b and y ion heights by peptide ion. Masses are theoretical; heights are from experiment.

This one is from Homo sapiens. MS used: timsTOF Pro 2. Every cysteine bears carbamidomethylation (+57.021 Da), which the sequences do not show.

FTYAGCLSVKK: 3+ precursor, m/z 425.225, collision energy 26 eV
275.21; 6665 <y(2)>
367.72; 3965 <y(6)++>
461.31; 10000 <y(4)>
564.28; 3604 <b(10)++>
574.39; 4143 <y(5)>
734.42; 2162 <y(6)>
791.44; 2162 <y(7)>
862.48; 2162 <y(8)>

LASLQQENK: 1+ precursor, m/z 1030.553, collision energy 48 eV
272.16; 5703 <b(3)>
385.24; 10000 <b(4)>
390.20; 3718 <y(3)>
641.36; 3472 <b(6)>
646.32; 2148 <y(5)>
759.40; 7603 <y(6)>
770.40; 2067 <b(7)>
846.43; 826 <y(7)>
917.47; 8428 <y(8)>

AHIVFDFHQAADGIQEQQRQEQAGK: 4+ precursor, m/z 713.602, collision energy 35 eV
204.13; 4211 <y(2)>
209.10; 3816 <b(2)>
322.19; 6445 <b(3)>
403.23; 5132 <y(4)>
421.26; 1448 <b(4)>
484.24; 5000 <b(8)++>
532.27; 3157 <y(5)>
548.27; 6445 <b(9)++>
568.32; 3027 <b(5)>
583.79; 7764 <b(10)++>
660.33; 4211 <y(6)>
665.33; 8291 <y(11)++>
683.35; 3027 <b(6)>
705.33; 8291 <b(13)++>
750.38; 8945 <y(13)++>
807.90; 3420 <y(14)++>
830.42; 3420 <b(7)>
843.41; 10000 <y(15)++>
878.93; 1448 <y(16)++>
942.96; 6445 <y(17)++>
944.49; 2632 <y(8)>
967.48; 2632 <b(8)>
1011.49; 3027 <y(18)++>
1085.03; 1448 <y(19)++>
1095.54; 1316 <b(9)>
1201.59; 1316 <y(10)>
1216.07; 3027 <y(21)++>
1237.61; 4211 <b(11)>
1265.61; 3816 <y(22)++>

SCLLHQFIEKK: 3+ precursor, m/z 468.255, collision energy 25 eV
361.15; 2452 <b(3)>
465.26; 10000 <y(7)++>
474.24; 4622 <b(4)>
517.33; 2075 <y(4)>
521.81; 2170 <y(8)++>
578.35; 3208 <y(9)++>
658.36; 1321 <y(10)++>
664.40; 2170 <y(5)>
792.46; 1132 <y(6)>
929.52; 1226 <y(7)>

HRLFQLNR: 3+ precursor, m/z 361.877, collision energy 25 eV
277.66; 3269 <b(4)++>
289.16; 1699 <y(2)>
294.17; 10000 <b(2)>
402.25; 1438 <y(3)>
530.30; 5620 <y(4)>
677.37; 3464 <y(5)>

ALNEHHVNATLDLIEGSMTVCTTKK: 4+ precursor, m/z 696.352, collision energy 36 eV
376.26; 1340 <y(3)>
419.23; 1031 <y(7)++>
458.23; 10000 <b(8)++>
477.30; 3506 <y(4)>
493.74; 5981 <b(9)++>
528.26; 6392 <y(9)++>
544.27; 5156 <b(10)++>
556.78; 5361 <y(10)++>
600.81; 4741 <b(11)++>
637.33; 5464 <y(5)>
658.32; 7319 <b(12)++>
702.33; 1340 <b(6)>
714.87; 5156 <b(13)++>
736.40; 6187 <y(6)>
801.40; 4536 <b(7)>
835.93; 5156 <b(15)++>
837.45; 5054 <y(7)>
968.49; 5054 <y(8)>
986.48; 2474 <b(9)>
1055.52; 5156 <y(9)>
1112.54; 2886 <y(10)>
1241.59; 3196 <y(11)>
1242.61; 1134 <y(22)++>

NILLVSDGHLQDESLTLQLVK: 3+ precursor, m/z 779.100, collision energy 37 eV
228.13; 1316 <b(2)>
246.18; 4736 <y(2)>
341.22; 10000 <b(3)>
359.27; 1448 <y(3)>
454.30; 6055 <b(4)>
487.32; 1316 <y(4)>
553.37; 3289 <b(5)>
640.40; 5000 <b(6)>
701.46; 3948 <y(6)>
762.43; 6445 <y(13)++>
790.94; 7368 <y(14)++>
814.54; 7104 <y(7)>
848.45; 7500 <y(15)++>
891.97; 3420 <y(16)++>
901.57; 2764 <y(8)>
941.50; 5396 <y(17)++>
989.02; 4868 <b(18)++>
998.04; 4604 <y(18)++>
1030.61; 1578 <y(9)>
1054.58; 4473 <y(19)++>
1145.64; 7500 <y(10)>
1273.70; 8423 <y(11)>
1386.78; 5000 <y(12)>
1523.84; 4080 <y(13)>
1580.86; 5264 <y(14)>

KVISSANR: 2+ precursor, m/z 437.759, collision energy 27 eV
341.25; 3318 <b(3)>
360.20; 1136 <y(3)>
447.23; 1000 <y(4)>
515.32; 500 <b(5)>
534.26; 10000 <y(5)>
647.35; 5410 <y(6)>
746.42; 1772 <y(7)>

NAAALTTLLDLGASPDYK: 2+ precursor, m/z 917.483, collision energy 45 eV
257.12; 9453 <b(3)>
310.18; 3425 <y(2)>
328.16; 4795 <b(4)>
425.20; 5889 <y(3)>
441.25; 1370 <b(5)>
522.26; 10000 <y(4)>
542.29; 8491 <b(6)>
609.29; 3152 <y(5)>
643.34; 6162 <b(7)>
680.33; 6987 <y(6)>
737.35; 1370 <y(7)>
756.43; 6162 <b(8)>
850.43; 4385 <y(8)>
869.51; 1370 <b(9)>
965.46; 4795 <y(9)>
1078.54; 2876 <y(10)>
1097.62; 3289 <b(11)>
1191.63; 3013 <y(11)>
1292.67; 1644 <y(12)>
1393.72; 3835 <y(13)>
1577.84; 1918 <y(15)>
1648.88; 2876 <y(16)>

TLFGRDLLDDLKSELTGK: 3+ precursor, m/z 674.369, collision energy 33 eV
305.18; 3467 <y(3)>
381.72; 1333 <y(7)++>
418.27; 2800 <y(4)>
438.26; 6665 <y(8)++>
458.77; 3601 <b(8)++>
495.78; 5732 <y(9)++>
547.31; 4934 <y(5)>
553.29; 7734 <y(10)++>
575.33; 9600 <b(5)>
609.83; 5332 <y(11)++>
630.34; 4133 <b(11)++>
634.34; 10000 <y(6)>
666.37; 6802 <y(12)++>
723.89; 5200 <y(13)++>
737.90; 7598 <b(13)++>
762.44; 5864 <y(7)>
802.42; 6665 <b(14)++>
803.44; 9731 <b(7)>
875.52; 2666 <y(8)>
903.98; 7734 <y(16)++>
909.49; 8267 <b(16)++>
916.53; 3066 <b(8)>
938.00; 3867 <b(17)++>
960.53; 3867 <y(17)++>
990.55; 3867 <y(9)>
1031.55; 3066 <b(9)>
1105.57; 1333 <y(10)>
1146.58; 8398 <b(10)>
1218.66; 2932 <y(11)>
1259.66; 6133 <b(11)>
1387.76; 3333 <b(12)>

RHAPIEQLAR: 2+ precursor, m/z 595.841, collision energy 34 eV
365.20; 2157 <b(3)>
487.30; 10000 <y(4)>
704.38; 7256 <b(6)>
826.48; 7061 <y(7)>
832.44; 2354 <b(7)>
1016.56; 4509 <b(9)>

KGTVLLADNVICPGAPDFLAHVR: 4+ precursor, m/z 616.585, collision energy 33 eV
274.19; 9595 <y(2)>
386.24; 2028 <b(4)>
411.25; 1892 <y(3)>
477.76; 10000 <y(8)++>
482.28; 2297 <y(4)>
499.32; 5947 <b(5)>
506.30; 811 <b(10)++>
513.28; 3987 <y(9)++>
541.79; 743 <y(10)++>
590.32; 5610 <y(11)++>
595.37; 2974 <y(5)>
612.41; 2230 <b(6)>
670.33; 3040 <y(12)++>
683.45; 1689 <b(7)>
742.44; 3040 <y(6)>
798.47; 2028 <b(8)>
857.46; 5674 <y(7)>
861.45; 3176 <b(17)++>
912.51; 4258 <b(9)>
954.52; 4663 <y(8)>
1011.58; 2297 <b(10)>
1025.55; 3379 <y(9)>
1082.57; 676 <y(10)>
1179.63; 3040 <y(11)>
1452.74; 1487 <y(13)>